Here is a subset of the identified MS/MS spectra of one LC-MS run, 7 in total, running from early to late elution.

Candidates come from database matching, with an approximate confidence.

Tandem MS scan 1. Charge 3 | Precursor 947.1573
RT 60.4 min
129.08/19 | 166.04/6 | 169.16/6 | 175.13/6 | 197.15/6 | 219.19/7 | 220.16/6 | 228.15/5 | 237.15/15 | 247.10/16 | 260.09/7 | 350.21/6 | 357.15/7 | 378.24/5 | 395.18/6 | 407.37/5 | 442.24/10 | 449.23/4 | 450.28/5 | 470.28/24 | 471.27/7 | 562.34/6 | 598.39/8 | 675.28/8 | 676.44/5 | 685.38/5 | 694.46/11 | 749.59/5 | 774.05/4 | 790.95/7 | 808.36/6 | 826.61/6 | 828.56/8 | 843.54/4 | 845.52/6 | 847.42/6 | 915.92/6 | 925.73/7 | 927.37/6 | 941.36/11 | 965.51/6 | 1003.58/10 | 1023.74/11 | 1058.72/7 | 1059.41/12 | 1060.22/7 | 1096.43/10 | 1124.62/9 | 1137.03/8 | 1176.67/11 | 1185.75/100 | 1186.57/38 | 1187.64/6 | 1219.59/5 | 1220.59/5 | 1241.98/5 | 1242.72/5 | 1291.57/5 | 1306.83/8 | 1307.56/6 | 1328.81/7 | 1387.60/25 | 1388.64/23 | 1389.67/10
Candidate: KVEIPGVATTASPSSEVGRFFETQSSK [0.90]
Modifications: none
Elemental formula: C124H199N33O43
Measured neutral mass: 2838.450 Da
Identified fragments:
129.08/19 = y1-18 | 166.04/6 = unknown | 169.16/6 = unknown | 175.13/6 = unknown | 197.15/6 = unknown | 219.19/7 = unknown | 220.16/6 = unknown | 228.15/5 = b2 | 237.15/15 = unknown | 247.10/16 = unknown | 260.09/7 = unknown | 350.21/6 = unknown | 357.15/7 = b3 | 378.24/5 = unknown | 395.18/6 = unknown | 407.37/5 = unknown | 442.24/10 = a4 | 449.23/4 = y4 | 450.28/5 = unknown | 470.28/24 = b4 | 471.27/7 = b4 isotope | 562.34/6 = unknown | 598.39/8 = unknown | 675.28/8 = unknown | 676.44/5 = unknown | 685.38/5 = unknown | 694.46/11 = unknown | 749.59/5 = unknown | 774.05/4 = unknown | 790.95/7 = unknown | 808.36/6 = y7-18 | 826.61/6 = unknown | 828.56/8 = y24^3 | 843.54/4 = y15^2 | 845.52/6 = unknown | 847.42/6 = unknown | 915.92/6 = unknown | 925.73/7 = unknown | 927.37/6 = unknown | 941.36/11 = p-18^3 | 965.51/6 = unknown | 1003.58/10 = unknown | 1023.74/11 = y19^2 | 1058.72/7 = unknown | 1059.41/12 = y20^2 | 1060.22/7 = unknown | 1096.43/10 = unknown | 1124.62/9 = unknown | 1137.03/8 = unknown | 1176.67/11 = y23-18^2 | 1185.75/100 = y23^2 | 1186.57/38 = unknown | 1187.64/6 = unknown | 1219.59/5 = unknown | 1220.59/5 = unknown | 1241.98/5 = unknown | 1242.72/5 = unknown | 1291.57/5 = unknown | 1306.83/8 = y25^2 | 1307.56/6 = unknown | 1328.81/7 = unknown | 1387.60/25 = unknown | 1388.64/23 = unknown | 1389.67/10 = unknown

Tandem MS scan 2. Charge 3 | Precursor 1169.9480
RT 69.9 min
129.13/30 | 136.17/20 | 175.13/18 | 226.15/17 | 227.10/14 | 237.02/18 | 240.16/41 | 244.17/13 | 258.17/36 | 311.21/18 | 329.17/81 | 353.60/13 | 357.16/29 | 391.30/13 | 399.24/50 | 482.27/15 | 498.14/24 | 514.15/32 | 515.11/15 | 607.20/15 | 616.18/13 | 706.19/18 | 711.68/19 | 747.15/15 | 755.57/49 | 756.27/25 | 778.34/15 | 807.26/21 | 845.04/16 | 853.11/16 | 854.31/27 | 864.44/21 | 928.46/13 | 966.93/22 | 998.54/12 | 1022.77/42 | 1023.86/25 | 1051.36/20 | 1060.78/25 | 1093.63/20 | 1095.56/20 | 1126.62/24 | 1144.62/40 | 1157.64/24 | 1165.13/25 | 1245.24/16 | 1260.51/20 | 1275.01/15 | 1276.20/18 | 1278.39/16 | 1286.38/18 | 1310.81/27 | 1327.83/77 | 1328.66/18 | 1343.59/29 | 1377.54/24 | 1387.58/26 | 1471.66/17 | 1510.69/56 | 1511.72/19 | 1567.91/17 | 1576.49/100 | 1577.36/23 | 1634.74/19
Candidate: LSGVPEGDVPGLVKGNTYLTPQQQTAELTGPVNK [0.90]
Modifications: none
Elemental formula: C154H251N41O52
Measured neutral mass: 3506.822 Da
Identified fragments:
129.13/30 = y1-18 | 136.17/20 = Imm-Y | 175.13/18 = unknown | 226.15/17 = unknown | 227.10/14 = unknown | 237.02/18 = unknown | 240.16/41 = b3-18 | 244.17/13 = y2-17 | 258.17/36 = b3 | 311.21/18 = unknown | 329.17/81 = a4 | 353.60/13 = unknown | 357.16/29 = b4 | 391.30/13 = unknown | 399.24/50 = unknown | 482.27/15 = unknown | 498.14/24 = unknown | 514.15/32 = y5 | 515.11/15 = unknown | 607.20/15 = unknown | 616.18/13 = unknown | 706.19/18 = unknown | 711.68/19 = unknown | 747.15/15 = unknown | 755.57/49 = b8 or y14^2 | 756.27/25 = unknown | 778.34/15 = unknown | 807.26/21 = unknown | 845.04/16 = unknown | 853.11/16 = unknown | 854.31/27 = b9 | 864.44/21 = unknown | 928.46/13 = y9 | 966.93/22 = unknown | 998.54/12 = unknown | 1022.77/42 = unknown | 1023.86/25 = unknown | 1051.36/20 = y30^3 | 1060.78/25 = unknown | 1093.63/20 = a12 | 1095.56/20 = unknown | 1126.62/24 = unknown | 1144.62/40 = y21^2 | 1157.64/24 = y11 | 1165.13/25 = unknown | 1245.24/16 = unknown | 1260.51/20 = unknown | 1275.01/15 = unknown | 1276.20/18 = unknown | 1278.39/16 = unknown | 1286.38/18 = unknown | 1310.81/27 = unknown | 1327.83/77 = y25^2 | 1328.66/18 = unknown | 1343.59/29 = unknown | 1377.54/24 = y26^2 | 1387.58/26 = b15-18 | 1471.66/17 = unknown | 1510.69/56 = y14 | 1511.72/19 = y14 isotope | 1567.91/17 = unknown | 1576.49/100 = y30^2 | 1577.36/23 = unknown | 1634.74/19 = unknown

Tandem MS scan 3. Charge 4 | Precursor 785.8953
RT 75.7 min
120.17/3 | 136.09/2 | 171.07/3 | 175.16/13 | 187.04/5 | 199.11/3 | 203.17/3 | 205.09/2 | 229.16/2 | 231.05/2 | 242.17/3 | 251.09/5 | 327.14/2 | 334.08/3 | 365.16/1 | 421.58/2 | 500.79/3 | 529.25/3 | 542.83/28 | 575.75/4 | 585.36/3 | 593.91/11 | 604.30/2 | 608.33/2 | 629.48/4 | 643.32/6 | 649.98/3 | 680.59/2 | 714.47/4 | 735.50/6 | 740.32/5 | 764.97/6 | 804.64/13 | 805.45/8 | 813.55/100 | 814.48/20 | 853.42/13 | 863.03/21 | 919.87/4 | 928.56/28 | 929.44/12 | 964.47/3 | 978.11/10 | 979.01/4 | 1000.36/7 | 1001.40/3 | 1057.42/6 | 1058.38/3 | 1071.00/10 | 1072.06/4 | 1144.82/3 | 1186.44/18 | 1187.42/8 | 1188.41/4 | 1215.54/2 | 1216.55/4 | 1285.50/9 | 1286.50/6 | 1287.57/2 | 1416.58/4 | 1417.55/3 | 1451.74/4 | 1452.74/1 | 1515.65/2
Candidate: LHNMEDLFGEVMVPTEEVVEIRGGQRR [0.99]
Modifications: none
Elemental formula: C134H218N40O43S2
Measured neutral mass: 3139.552 Da
Identified fragments:
120.17/3 = Imm-F | 136.09/2 = unknown | 171.07/3 = unknown | 175.16/13 = y1 | 187.04/5 = unknown | 199.11/3 = unknown | 203.17/3 = unknown | 205.09/2 = unknown | 229.16/2 = unknown | 231.05/2 = unknown | 242.17/3 = unknown | 251.09/5 = b2 | 327.14/2 = unknown | 334.08/3 = unknown | 365.16/1 = b3 | 421.58/2 = unknown | 500.79/3 = b8^2 | 529.25/3 = b9^2 | 542.83/28 = y14^3 | 575.75/4 = unknown | 585.36/3 = y10^2 | 593.91/11 = b10^2 | 604.30/2 = unknown | 608.33/2 = unknown | 629.48/4 = unknown | 643.32/6 = b11^2 | 649.98/3 = y11^2 | 680.59/2 = unknown | 714.47/4 = unknown | 735.50/6 = unknown | 740.32/5 = b6 | 764.97/6 = y13^2 | 804.64/13 = unknown | 805.45/8 = unknown | 813.55/100 = y14^2 | 814.48/20 = unknown | 853.42/13 = b7 | 863.03/21 = y15^2 | 919.87/4 = unknown | 928.56/28 = y16^2 | 929.44/12 = unknown | 964.47/3 = unknown | 978.11/10 = y17^2 | 979.01/4 = unknown | 1000.36/7 = b8 | 1001.40/3 = b8 isotope | 1057.42/6 = b9 | 1058.38/3 = b9 isotope | 1071.00/10 = y19^2 | 1072.06/4 = unknown | 1144.82/3 = y20^2 | 1186.44/18 = b10 | 1187.42/8 = b10 isotope | 1188.41/4 = unknown | 1215.54/2 = unknown | 1216.55/4 = unknown | 1285.50/9 = b11 | 1286.50/6 = b11 isotope | 1287.57/2 = unknown | 1416.58/4 = b12 | 1417.55/3 = b12 isotope | 1451.74/4 = unknown | 1452.74/1 = unknown | 1515.65/2 = b13

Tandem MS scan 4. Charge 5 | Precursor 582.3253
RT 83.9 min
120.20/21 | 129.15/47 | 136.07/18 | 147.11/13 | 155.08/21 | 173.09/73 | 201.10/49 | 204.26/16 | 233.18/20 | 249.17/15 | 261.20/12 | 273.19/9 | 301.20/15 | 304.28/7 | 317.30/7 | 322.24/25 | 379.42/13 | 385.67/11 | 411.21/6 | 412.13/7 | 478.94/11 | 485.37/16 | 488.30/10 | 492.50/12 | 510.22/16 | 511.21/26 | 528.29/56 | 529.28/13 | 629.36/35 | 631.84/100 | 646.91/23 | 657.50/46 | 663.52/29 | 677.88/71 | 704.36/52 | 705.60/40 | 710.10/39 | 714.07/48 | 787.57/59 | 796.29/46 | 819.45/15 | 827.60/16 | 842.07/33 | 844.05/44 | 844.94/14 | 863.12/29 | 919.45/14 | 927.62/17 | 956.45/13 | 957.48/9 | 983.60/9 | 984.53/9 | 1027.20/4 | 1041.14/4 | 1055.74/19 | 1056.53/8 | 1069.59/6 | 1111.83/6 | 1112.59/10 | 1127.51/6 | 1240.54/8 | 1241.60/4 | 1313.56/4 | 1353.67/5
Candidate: AEAIHYIGDLVQRTEVELLKTPNLGK [0.99]
Modifications: none
Elemental formula: C130H215N35O40
Measured neutral mass: 2906.590 Da
Identified fragments:
120.20/21 = unknown | 129.15/47 = y1-18 | 136.07/18 = Imm-Y | 147.11/13 = y1 | 155.08/21 = unknown | 173.09/73 = a2 | 201.10/49 = b2 | 204.26/16 = y2 | 233.18/20 = unknown | 249.17/15 = unknown | 261.20/12 = unknown | 273.19/9 = unknown | 301.20/15 = unknown | 304.28/7 = unknown | 317.30/7 = y3 | 322.24/25 = unknown | 379.42/13 = y7^2 | 385.67/11 = unknown | 411.21/6 = unknown | 412.13/7 = unknown | 478.94/11 = unknown | 485.37/16 = unknown | 488.30/10 = unknown | 492.50/12 = y9^2 | 510.22/16 = y5-18 | 511.21/26 = y5-17 | 528.29/56 = y5 | 529.28/13 = y5 isotope | 629.36/35 = y6 | 631.84/100 = unknown | 646.91/23 = y17^3 or b12-18^2 | 657.50/46 = unknown | 663.52/29 = unknown | 677.88/71 = unknown | 704.36/52 = y19^3 | 705.60/40 = unknown | 710.10/39 = unknown | 714.07/48 = unknown | 787.57/59 = unknown | 796.29/46 = y21^3 | 819.45/15 = unknown | 827.60/16 = unknown | 842.07/33 = y22^3 | 844.05/44 = unknown | 844.94/14 = unknown | 863.12/29 = unknown | 919.45/14 = unknown | 927.62/17 = unknown | 956.45/13 = unknown | 957.48/9 = unknown | 983.60/9 = y9 | 984.53/9 = unknown | 1027.20/4 = y18^2 | 1041.14/4 = unknown | 1055.74/19 = y19^2 | 1056.53/8 = unknown | 1069.59/6 = unknown | 1111.83/6 = unknown | 1112.59/10 = y10 | 1127.51/6 = unknown | 1240.54/8 = unknown | 1241.60/4 = unknown | 1313.56/4 = unknown | 1353.67/5 = unknown

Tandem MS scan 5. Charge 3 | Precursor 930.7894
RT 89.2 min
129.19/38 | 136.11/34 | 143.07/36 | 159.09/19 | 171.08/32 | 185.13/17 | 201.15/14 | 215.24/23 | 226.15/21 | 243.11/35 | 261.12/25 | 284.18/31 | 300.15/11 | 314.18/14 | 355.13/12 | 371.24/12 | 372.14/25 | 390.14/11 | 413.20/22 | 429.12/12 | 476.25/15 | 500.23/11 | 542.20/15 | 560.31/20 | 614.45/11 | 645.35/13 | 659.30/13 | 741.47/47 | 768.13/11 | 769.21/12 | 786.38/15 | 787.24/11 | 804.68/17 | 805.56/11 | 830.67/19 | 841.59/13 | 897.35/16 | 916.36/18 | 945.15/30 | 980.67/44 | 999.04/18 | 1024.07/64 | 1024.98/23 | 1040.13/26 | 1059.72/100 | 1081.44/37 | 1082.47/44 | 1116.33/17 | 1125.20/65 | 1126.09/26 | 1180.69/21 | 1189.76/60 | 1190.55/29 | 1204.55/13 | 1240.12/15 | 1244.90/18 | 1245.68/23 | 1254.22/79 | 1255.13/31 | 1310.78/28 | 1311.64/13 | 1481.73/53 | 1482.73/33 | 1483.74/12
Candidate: GLIEEMASAYEDPKEVIEFYSKNK [0.99]
Modifications: none
Elemental formula: C125H192N28O42S
Measured neutral mass: 2789.346 Da
Identified fragments:
129.19/38 = y1-18 | 136.11/34 = Imm-Y | 143.07/36 = a2 | 159.09/19 = unknown | 171.08/32 = b2 | 185.13/17 = unknown | 201.15/14 = unknown | 215.24/23 = unknown | 226.15/21 = unknown | 243.11/35 = y2-18 | 261.12/25 = y2 | 284.18/31 = b3 | 300.15/11 = unknown | 314.18/14 = unknown | 355.13/12 = unknown | 371.24/12 = y3-18 | 372.14/25 = y3-17 | 390.14/11 = unknown | 413.20/22 = b4 | 429.12/12 = unknown | 476.25/15 = y4 | 500.23/11 = unknown | 542.20/15 = b5 | 560.31/20 = unknown | 614.45/11 = unknown | 645.35/13 = a6 | 659.30/13 = unknown | 741.47/47 = y12^2 | 768.13/11 = b14^2 | 769.21/12 = unknown | 786.38/15 = y6 | 787.24/11 = unknown | 804.68/17 = unknown | 805.56/11 = unknown | 830.67/19 = unknown | 841.59/13 = unknown | 897.35/16 = y7-18 | 916.36/18 = unknown | 945.15/30 = y15^2 | 980.67/44 = y16^2 | 999.04/18 = unknown | 1024.07/64 = y17^2 | 1024.98/23 = unknown | 1040.13/26 = unknown | 1059.72/100 = y18^2 | 1081.44/37 = unknown | 1082.47/44 = unknown | 1116.33/17 = unknown | 1125.20/65 = y19^2 | 1126.09/26 = unknown | 1180.69/21 = y20-18^2 | 1189.76/60 = y20^2 | 1190.55/29 = unknown | 1204.55/13 = unknown | 1240.12/15 = unknown | 1244.90/18 = unknown | 1245.68/23 = unknown | 1254.22/79 = y21^2 | 1255.13/31 = unknown | 1310.78/28 = y22^2 | 1311.64/13 = unknown | 1481.73/53 = y12 | 1482.73/33 = y12 isotope | 1483.74/12 = unknown

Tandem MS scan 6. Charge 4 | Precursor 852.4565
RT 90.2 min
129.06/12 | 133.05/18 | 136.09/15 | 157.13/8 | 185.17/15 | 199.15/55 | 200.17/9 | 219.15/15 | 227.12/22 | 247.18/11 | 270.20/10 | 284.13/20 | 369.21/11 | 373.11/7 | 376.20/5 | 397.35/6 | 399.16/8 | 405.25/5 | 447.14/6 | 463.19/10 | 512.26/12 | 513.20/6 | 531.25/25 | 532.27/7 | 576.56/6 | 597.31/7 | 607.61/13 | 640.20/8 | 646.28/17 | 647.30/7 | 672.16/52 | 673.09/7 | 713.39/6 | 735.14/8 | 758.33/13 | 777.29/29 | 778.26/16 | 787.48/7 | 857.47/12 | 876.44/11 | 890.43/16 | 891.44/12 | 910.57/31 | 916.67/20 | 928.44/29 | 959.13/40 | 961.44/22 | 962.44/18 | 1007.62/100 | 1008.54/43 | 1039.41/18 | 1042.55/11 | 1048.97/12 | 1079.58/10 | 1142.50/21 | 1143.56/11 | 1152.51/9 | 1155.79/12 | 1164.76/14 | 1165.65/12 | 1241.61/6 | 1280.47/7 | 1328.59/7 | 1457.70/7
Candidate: LALTEQGYYLQLPPPPEDLLKQHLSVMGQK [0.90]
Modifications: none
Elemental formula: C156H248N38O45S
Measured neutral mass: 3405.797 Da
Identified fragments:
129.06/12 = y1-18 | 133.05/18 = unknown | 136.09/15 = Imm-Y | 157.13/8 = a2 | 185.17/15 = b2 | 199.15/55 = unknown | 200.17/9 = unknown | 219.15/15 = unknown | 227.12/22 = unknown | 247.18/11 = unknown | 270.20/10 = a3 | 284.13/20 = unknown | 369.21/11 = unknown | 373.11/7 = unknown | 376.20/5 = unknown | 397.35/6 = unknown | 399.16/8 = b4 | 405.25/5 = unknown | 447.14/6 = unknown | 463.19/10 = y4 | 512.26/12 = unknown | 513.20/6 = unknown | 531.25/25 = unknown | 532.27/7 = unknown | 576.56/6 = unknown | 597.31/7 = unknown | 607.61/13 = y16^3 | 640.20/8 = unknown | 646.28/17 = unknown | 647.30/7 = unknown | 672.16/52 = y18^3 | 673.09/7 = unknown | 713.39/6 = b7 | 735.14/8 = unknown | 758.33/13 = unknown | 777.29/29 = unknown | 778.26/16 = unknown | 787.48/7 = unknown | 857.47/12 = unknown | 876.44/11 = b8 | 890.43/16 = unknown | 891.44/12 = unknown | 910.57/31 = y16^2 | 916.67/20 = unknown | 928.44/29 = unknown | 959.13/40 = y17^2 | 961.44/22 = unknown | 962.44/18 = unknown | 1007.62/100 = y18^2 | 1008.54/43 = unknown | 1039.41/18 = b9 | 1042.55/11 = unknown | 1048.97/12 = unknown | 1079.58/10 = unknown | 1142.50/21 = unknown | 1143.56/11 = unknown | 1152.51/9 = b10 | 1155.79/12 = y10 | 1164.76/14 = unknown | 1165.65/12 = unknown | 1241.61/6 = unknown | 1280.47/7 = b11 | 1328.59/7 = unknown | 1457.70/7 = unknown

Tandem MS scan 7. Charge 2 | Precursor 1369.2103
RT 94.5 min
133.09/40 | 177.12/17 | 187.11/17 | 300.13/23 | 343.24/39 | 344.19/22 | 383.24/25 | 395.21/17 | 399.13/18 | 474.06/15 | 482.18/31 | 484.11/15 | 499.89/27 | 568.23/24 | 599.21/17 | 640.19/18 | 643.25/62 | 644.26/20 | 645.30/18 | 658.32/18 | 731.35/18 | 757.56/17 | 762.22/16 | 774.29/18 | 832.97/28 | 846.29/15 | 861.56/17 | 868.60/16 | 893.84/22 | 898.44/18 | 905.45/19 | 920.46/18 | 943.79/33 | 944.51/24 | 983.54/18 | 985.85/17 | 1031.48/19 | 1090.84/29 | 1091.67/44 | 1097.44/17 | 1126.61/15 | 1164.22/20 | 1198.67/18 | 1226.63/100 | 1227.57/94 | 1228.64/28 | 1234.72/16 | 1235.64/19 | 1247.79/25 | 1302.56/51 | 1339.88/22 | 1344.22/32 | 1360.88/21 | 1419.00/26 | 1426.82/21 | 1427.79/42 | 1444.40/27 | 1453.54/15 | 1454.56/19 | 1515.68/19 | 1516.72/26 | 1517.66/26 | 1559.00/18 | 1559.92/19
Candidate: GELVTVSETLQQILENHDYPQPVK [0.99]
Modifications: none
Elemental formula: C121H193N31O41
Measured neutral mass: 2736.406 Da
Identified fragments:
133.09/40 = unknown | 177.12/17 = unknown | 187.11/17 = b2 | 300.13/23 = b3 | 343.24/39 = y3 | 344.19/22 = unknown | 383.24/25 = unknown | 395.21/17 = unknown | 399.13/18 = b4 | 474.06/15 = unknown | 482.18/31 = b5-18 | 484.11/15 = unknown | 499.89/27 = unknown | 568.23/24 = y5 | 599.21/17 = b6 | 640.19/18 = unknown | 643.25/62 = unknown | 644.26/20 = unknown | 645.30/18 = unknown | 658.32/18 = a7 | 731.35/18 = y6 | 757.56/17 = unknown | 762.22/16 = unknown | 774.29/18 = unknown | 832.97/28 = unknown | 846.29/15 = y7 | 861.56/17 = unknown | 868.60/16 = unknown | 893.84/22 = unknown | 898.44/18 = b9-18 | 905.45/19 = unknown | 920.46/18 = unknown | 943.79/33 = unknown | 944.51/24 = unknown | 983.54/18 = y8 | 985.85/17 = unknown | 1031.48/19 = unknown | 1090.84/29 = unknown | 1091.67/44 = unknown | 1097.44/17 = y9 | 1126.61/15 = unknown | 1164.22/20 = unknown | 1198.67/18 = unknown | 1226.63/100 = y10 | 1227.57/94 = y10 isotope | 1228.64/28 = unknown | 1234.72/16 = unknown | 1235.64/19 = unknown | 1247.79/25 = unknown | 1302.56/51 = unknown | 1339.88/22 = y11 | 1344.22/32 = unknown | 1360.88/21 = unknown | 1419.00/26 = unknown | 1426.82/21 = unknown | 1427.79/42 = unknown | 1444.40/27 = unknown | 1453.54/15 = unknown | 1454.56/19 = unknown | 1515.68/19 = unknown | 1516.72/26 = unknown | 1517.66/26 = unknown | 1559.00/18 = unknown | 1559.92/19 = unknown

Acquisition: Proteins were cut into peptides with trypsin. Acquisition: HCD on Orbitrap Fusion. Fragment tolerance: 0.5 m/z.